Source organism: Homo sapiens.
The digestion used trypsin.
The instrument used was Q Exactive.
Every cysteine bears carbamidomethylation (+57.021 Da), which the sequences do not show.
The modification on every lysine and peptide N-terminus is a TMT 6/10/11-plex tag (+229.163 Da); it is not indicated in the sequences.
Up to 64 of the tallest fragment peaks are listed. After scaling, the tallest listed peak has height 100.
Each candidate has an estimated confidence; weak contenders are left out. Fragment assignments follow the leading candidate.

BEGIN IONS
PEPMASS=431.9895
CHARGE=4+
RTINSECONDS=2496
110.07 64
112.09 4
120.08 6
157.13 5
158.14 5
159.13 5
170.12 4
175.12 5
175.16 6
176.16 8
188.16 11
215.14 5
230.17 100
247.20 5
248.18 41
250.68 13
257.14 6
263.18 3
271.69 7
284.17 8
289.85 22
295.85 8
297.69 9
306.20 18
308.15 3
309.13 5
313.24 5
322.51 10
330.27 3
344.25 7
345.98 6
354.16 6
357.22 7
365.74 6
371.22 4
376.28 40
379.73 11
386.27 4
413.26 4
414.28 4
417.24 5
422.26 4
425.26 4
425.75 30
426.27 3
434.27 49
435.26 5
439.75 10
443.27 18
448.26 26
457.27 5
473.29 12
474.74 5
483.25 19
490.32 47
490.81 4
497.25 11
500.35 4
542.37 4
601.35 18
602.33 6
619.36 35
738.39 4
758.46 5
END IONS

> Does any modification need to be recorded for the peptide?
Yes. Modification(s): phosphorylation on S3.

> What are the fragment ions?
{"immonium H": 110.07, "immonium R-NH3": 112.09, "immonium F": 120.08, "tag ion": 230.17, "b2-NH3++": 263.18, "b2++": 271.69, "b3-H3PO4++": 306.20, "y1": 376.28, "b4-H3PO4++": 379.73, "b1": 386.27, "y5++": 435.26, "b5-H3PO4++": 448.26, "y2-NH3": 473.29, "y2": 490.32, "b5++": 497.25, "b2": 542.37, "y3-H2O": 601.35, "y3-NH3": 602.33, "y3": 619.36, "b4-H3PO4": 758.46}

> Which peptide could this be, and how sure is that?
RRS(ph)FHIENK (high, 99%)

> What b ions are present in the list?
b1, b2 and b5.

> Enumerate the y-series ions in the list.
y1, y2, y3 and y5.